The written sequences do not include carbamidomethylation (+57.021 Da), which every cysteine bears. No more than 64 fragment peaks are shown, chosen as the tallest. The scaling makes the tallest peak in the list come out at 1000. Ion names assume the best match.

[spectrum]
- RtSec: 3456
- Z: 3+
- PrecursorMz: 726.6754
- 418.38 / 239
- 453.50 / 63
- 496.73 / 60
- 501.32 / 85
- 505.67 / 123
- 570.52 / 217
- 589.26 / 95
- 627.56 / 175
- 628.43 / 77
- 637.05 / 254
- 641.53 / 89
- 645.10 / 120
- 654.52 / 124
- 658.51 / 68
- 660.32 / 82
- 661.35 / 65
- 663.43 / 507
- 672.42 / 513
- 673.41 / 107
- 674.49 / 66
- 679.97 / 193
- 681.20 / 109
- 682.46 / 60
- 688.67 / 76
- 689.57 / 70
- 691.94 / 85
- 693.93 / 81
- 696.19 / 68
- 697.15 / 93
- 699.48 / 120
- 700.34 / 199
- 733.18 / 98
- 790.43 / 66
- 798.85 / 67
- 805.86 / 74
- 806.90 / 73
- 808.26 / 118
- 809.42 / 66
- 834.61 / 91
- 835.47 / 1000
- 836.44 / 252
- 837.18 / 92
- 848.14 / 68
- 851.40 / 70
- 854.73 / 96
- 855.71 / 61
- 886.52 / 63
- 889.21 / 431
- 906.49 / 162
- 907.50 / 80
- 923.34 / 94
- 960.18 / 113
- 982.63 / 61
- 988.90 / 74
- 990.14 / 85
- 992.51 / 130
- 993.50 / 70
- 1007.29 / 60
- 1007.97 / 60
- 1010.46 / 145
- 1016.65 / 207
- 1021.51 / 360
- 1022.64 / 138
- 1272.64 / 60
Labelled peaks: y7 835.47 | y7 2+ 418.38 | y8 906.49 | y9 1021.51 | y16 2+ 889.21 | b4 501.32 | b7 808.26 | b8 923.34 | b9 1010.46 | b9 2+ 505.67 | b11 1272.64 | b11 2+ 637.05 | b12 2+ 672.42 | b17 2+ 960.18 | b18 2+ 1016.65 | b7-H2O 790.43 | b9-H2O 2+ 496.73 | b12-H2O 2+ 663.43 | b7 iso1 809.42 | y7 iso1 836.44 | y8 iso1 907.50 | y9 iso1 1022.64
Putative peptide: HYTVGSYDSFDAPSDYIIK
Chance of being right: 0.99
Chemical formula: C100H140N22O33; Share of listed intensity explained: 57%; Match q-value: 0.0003; Precursor neutral mass: 2177.004 Da; Residues whose order the peaks leave open: H1-T3, G5-Y7, P13-I17

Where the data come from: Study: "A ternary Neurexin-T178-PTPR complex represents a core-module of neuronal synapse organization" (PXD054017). The study's record names Mus musculus and Rattus norvegicus. The sample: material: brain membrane fraction; treatment: affinity purification with anti-CAC1E; method: Orbitrap Elite, CID top10. Proteolysis was carried out with trypsin. Frag. method: CID. The fragment scans are low resolution (about ±0.5 m/z).